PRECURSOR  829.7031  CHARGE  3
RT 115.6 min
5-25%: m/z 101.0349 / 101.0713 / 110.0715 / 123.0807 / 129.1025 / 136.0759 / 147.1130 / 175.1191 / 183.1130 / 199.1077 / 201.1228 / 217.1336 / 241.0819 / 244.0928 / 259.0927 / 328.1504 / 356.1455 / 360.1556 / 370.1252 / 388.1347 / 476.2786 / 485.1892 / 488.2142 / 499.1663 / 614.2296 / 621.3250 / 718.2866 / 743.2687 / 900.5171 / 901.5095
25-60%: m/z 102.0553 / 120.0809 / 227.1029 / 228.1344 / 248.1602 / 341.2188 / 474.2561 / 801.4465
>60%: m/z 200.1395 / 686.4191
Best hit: [Carbamyl]-GDPEEEEEEEEELVDPLTTVR
Assignment confidence: 0.90
Observed mass: 2486.087 Da
Fragment matches: 686.4191 [y6], 102.0553 [imm E], 801.4465 [y7], 900.5171 [y8], 356.1455 [int(PEE)], 175.1191 [y1], 101.0349 [b1], 388.1347 [int(EEE)], 370.1252 [int(EEE-H2O)], 485.1892 [int(PEEE)], 476.2786 [y4], 743.2687 [int(PEEEEE)], 614.2296 [int(PEEEE)]

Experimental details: The analysed material came from Homo sapiens. How were the ions fragmented? By HCD.